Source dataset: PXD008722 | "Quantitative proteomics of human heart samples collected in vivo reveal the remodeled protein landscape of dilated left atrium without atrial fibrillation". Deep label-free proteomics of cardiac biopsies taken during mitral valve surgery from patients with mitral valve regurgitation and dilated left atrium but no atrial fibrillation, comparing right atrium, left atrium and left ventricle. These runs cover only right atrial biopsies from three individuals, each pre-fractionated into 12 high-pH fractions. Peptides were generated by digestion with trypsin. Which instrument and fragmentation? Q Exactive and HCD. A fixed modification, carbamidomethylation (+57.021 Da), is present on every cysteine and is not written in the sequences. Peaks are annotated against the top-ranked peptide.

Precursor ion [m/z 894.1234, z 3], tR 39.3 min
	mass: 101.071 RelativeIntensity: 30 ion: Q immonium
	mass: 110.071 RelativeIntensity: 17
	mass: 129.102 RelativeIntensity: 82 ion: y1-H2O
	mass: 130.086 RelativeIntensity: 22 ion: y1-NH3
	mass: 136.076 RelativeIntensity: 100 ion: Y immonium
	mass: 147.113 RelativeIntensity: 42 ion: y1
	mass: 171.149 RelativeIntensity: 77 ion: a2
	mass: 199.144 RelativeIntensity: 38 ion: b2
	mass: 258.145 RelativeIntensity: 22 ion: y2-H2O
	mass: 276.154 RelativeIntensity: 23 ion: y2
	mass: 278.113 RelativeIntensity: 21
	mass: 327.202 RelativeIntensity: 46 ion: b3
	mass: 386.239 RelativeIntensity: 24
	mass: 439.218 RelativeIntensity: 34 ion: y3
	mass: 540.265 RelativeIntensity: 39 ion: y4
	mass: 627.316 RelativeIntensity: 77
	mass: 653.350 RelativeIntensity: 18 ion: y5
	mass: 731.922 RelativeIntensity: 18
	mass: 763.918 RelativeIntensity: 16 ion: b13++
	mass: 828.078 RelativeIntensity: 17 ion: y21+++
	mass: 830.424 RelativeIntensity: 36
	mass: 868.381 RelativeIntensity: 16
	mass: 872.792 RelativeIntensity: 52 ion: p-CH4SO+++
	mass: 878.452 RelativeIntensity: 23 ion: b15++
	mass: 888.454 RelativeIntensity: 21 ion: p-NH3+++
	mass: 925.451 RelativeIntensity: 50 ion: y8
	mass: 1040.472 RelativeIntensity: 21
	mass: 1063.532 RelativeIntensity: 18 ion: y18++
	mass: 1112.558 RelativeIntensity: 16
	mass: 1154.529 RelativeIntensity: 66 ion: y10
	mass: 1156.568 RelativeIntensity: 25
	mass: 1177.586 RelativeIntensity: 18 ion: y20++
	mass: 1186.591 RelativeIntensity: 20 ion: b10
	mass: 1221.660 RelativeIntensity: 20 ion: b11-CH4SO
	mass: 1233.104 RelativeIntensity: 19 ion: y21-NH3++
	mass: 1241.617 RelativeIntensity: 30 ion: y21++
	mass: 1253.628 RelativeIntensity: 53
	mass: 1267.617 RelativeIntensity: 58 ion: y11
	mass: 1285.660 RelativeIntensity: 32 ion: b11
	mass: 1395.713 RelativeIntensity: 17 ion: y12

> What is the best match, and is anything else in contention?
VVQLDVRDNM(ox)VKLNDGSQITYEK, probability 0.99